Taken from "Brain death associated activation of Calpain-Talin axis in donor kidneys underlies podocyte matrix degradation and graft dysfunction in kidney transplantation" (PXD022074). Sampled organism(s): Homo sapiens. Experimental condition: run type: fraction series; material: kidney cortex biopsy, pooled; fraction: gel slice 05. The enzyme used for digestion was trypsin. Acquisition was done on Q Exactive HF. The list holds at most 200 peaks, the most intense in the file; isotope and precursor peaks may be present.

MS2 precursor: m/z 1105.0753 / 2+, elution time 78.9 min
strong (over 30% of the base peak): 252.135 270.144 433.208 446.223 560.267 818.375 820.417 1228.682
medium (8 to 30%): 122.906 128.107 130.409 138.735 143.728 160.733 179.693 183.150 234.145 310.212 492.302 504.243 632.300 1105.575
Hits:
- (ac)-LNYAQWYPIVVFLNPDSK 90%
PTMs: acetylation on the N-terminus; Chemical formula: C107H153N23O28; Calculated monoisotopic mass: 2208.1255 Da; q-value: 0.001; From protein: Tight junction protein 1 (TJP1, Q07157); Protein positions: 716-733; Residues whose order the peaks leave open: L1-N2, P8-V11, F12-L13, P15-D16, S17-K18
Peak assignments: {"128.107": "a1+", "234.145": "y2+", "252.135": "b2-H2O+", "270.144": "b2+", "310.212": "internal-PIV", "433.208": "b3+", "446.223": "y4+", "504.243": "b4+", "560.267": "y5+", "632.300": "b5+", "818.375": "b6+", "820.417": "y7+", "1228.682": "y11+"}